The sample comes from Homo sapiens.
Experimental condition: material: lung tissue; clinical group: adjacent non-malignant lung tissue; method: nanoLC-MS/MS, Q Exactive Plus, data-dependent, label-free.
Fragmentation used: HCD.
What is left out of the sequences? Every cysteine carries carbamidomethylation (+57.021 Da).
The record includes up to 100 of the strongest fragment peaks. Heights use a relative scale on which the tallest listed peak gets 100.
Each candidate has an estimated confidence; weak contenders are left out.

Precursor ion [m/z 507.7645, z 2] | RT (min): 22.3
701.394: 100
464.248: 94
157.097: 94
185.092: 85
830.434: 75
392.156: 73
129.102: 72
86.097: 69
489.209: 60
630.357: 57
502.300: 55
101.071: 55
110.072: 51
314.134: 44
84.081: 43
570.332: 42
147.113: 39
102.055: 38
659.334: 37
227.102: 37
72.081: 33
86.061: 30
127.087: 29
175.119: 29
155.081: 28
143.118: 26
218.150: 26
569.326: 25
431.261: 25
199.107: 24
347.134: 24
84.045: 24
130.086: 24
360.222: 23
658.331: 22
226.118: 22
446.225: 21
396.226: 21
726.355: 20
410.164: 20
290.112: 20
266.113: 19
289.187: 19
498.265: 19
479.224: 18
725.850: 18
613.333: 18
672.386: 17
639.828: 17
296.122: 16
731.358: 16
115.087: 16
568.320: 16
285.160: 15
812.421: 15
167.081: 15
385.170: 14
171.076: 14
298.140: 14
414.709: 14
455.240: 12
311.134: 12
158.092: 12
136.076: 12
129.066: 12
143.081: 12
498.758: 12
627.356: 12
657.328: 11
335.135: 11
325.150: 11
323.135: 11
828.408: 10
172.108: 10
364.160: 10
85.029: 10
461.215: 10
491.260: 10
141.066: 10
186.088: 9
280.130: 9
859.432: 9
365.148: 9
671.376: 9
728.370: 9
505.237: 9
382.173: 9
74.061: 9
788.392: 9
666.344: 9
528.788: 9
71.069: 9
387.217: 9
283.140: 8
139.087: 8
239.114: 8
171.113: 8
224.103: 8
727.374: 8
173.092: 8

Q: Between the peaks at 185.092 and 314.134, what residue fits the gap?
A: Gap of 129.042 observed, consistent with residue mass 129.043 for glutamate (E).

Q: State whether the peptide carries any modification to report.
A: No modifications to list.

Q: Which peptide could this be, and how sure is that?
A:
  SPEAQAAAAAK 99%

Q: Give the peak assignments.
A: 84.05 immonium E-H2O; 84.08 immonium K-NH3; 101.07 immonium Q; 102.06 immonium E; 129.10 y1-H2O; 130.09 y1-NH3; 147.11 y1; 157.10 a2; 167.08 b2-H2O; 185.09 b2; 218.15 y2; 280.13 internal-PEA-H2O; 289.19 y3; 296.12 b3-H2O; 298.14 internal-PEA; 314.13 b3; 360.22 y4; 385.17 b4; 431.26 y5; 455.24 y10-H2O 2+; 464.25 y10 2+; 498.76 prec-H2O 2+; 502.30 y6; 613.33 y7-NH3; 630.36 y7; 701.39 y8; 812.42 y9-H2O; 830.43 y9

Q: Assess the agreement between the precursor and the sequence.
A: The calculated m/z is 507.7644, so the error is +0.3 ppm.

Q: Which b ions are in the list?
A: b2, b3 and b4.

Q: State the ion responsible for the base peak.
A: m/z 701.394 corresponds to y8, i.e. the last 8 residues (AQAAAAAK), charge 1+.

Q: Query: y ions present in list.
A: y1, y2, y3, y4, y5, y6, y7, y8, y9 and y10.